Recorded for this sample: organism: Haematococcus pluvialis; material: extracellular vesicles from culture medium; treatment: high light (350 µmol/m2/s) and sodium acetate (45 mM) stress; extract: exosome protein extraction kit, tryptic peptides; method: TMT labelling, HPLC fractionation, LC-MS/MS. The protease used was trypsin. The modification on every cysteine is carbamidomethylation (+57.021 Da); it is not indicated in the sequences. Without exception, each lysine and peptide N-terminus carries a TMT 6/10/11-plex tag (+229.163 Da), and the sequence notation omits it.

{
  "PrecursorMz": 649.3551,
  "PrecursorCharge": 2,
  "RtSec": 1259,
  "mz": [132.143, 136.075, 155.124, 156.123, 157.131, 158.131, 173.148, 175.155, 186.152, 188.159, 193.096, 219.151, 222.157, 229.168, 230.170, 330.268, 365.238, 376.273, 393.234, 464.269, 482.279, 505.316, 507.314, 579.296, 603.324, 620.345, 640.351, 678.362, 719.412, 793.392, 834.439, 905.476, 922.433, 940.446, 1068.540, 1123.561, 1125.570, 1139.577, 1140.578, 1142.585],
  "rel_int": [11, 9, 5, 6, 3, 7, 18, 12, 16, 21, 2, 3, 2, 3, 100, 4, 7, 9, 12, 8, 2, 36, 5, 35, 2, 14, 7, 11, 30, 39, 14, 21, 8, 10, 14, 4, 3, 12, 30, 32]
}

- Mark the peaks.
  376.273 [y1], 505.316 [y2], 620.345 [y3], 719.412 [y4], 834.439 [y5], 905.476 [y6], 393.234 [b1], 464.269 [b2], 579.296 [b3], 678.362 [b4], 793.392 [b5], 922.433 [b6], 365.238 [a1], 640.351 [parent-H2O++], 136.075 [Imm-Y], 230.170 [tag ion]

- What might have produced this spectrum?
  * YADVDEK, confident, 99%

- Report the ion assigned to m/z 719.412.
  The peak at m/z 719.412 belongs to y4, i.e. the last 4 residues (VDEK), charge 1+.

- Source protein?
  Cysteine peptidase 3 (A0A8K1NY12, Haematococcus lacustris), residues 142 to 148.

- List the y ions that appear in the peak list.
  y1, y2, y3, y4, y5 and y6.